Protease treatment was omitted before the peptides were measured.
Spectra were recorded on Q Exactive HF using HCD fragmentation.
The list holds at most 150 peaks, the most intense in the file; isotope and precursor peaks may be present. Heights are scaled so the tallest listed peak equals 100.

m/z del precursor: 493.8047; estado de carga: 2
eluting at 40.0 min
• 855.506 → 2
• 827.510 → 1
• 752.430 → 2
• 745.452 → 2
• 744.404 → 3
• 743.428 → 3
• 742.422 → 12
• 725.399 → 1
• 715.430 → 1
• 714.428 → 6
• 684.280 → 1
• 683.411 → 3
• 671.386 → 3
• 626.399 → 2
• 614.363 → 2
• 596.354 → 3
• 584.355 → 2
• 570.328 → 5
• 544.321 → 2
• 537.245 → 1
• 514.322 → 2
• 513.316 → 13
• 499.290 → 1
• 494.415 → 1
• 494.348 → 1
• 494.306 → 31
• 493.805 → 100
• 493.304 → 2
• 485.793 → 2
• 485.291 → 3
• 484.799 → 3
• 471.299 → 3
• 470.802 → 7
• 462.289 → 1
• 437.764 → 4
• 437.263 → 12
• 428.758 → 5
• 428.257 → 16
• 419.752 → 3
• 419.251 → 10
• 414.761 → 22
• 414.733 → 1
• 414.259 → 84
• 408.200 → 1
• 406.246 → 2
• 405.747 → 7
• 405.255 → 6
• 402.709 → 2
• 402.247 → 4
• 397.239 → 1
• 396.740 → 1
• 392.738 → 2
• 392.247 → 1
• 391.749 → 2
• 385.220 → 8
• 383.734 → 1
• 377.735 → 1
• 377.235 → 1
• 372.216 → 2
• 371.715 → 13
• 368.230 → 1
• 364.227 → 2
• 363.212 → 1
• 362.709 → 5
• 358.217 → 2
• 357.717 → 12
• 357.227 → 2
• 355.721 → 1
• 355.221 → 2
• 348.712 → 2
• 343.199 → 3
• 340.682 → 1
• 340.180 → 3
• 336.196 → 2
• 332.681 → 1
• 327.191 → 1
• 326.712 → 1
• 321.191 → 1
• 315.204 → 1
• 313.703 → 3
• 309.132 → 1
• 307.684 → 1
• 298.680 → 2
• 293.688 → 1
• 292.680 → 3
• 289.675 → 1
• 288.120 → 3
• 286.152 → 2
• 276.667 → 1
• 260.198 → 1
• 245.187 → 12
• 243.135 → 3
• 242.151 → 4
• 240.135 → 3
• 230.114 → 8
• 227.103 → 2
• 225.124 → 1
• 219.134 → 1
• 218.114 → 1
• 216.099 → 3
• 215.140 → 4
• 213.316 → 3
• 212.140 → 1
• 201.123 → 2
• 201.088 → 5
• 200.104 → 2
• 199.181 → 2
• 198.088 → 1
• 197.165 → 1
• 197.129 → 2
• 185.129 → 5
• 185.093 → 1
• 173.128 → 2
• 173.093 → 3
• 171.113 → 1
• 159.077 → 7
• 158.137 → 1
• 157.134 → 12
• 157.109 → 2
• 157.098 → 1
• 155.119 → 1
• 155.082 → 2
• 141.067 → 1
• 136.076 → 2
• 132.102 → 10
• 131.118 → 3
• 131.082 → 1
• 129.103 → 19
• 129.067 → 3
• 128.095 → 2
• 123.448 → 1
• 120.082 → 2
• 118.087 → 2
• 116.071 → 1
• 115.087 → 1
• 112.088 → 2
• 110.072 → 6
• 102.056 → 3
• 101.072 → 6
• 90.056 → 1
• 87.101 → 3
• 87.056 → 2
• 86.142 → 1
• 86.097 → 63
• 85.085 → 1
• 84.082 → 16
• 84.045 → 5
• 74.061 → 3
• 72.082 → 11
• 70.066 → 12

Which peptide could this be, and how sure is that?
1. REVKTGALL - 99%

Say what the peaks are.
132.102 y(1)+, 245.187 y(2)+, 286.152 b(2)+, 385.220 b(3)+, 513.316 b(4)+, 614.363 b(5)+, 307.684 b(5)++, 671.386 b(6)+, 336.196 b(6)++, 742.422 b(7)+, 371.715 b(7)++, 855.506 b(8)+, 428.257 b(8)++, 596.354 b(5)-H2O+, 298.680 b(5)-H2O++, 327.191 b(6)-H2O++, 725.399 b(7)-NH3+, 362.709 b(7)-H2O++, 419.251 b(8)-H2O++, 357.227 a(3)+, 714.428 a(7)+, 827.510 a(8)+, 484.799 precursor-H2O++, 485.291 precursor-NH3++, 493.805 precursor++, 230.114 internal TGA, 242.151 internal GAL, 343.199 internal TGAL, 72.082 imm. V, 74.061 imm. T, 84.045 imm. E-H2O, 84.082 imm. K-NH3, 86.097 imm. L/I, 102.056 imm. E, 112.088 imm. R-NH3, 85.085 imm. K-NH3 M+1, 87.101 imm. L/I M+1, 363.212 b(7)-H2O++ M+1, 372.216 b(7)++ M+1, 419.752 b(8)-H2O++ M+1, 428.758 b(8)++ M+1, 485.793 precursor-NH3++ M+1, 494.306 precursor++ M+1, 514.322 b(4)+ M+1, 715.430 a(7)+ M+1, 743.428 b(7)+ M+1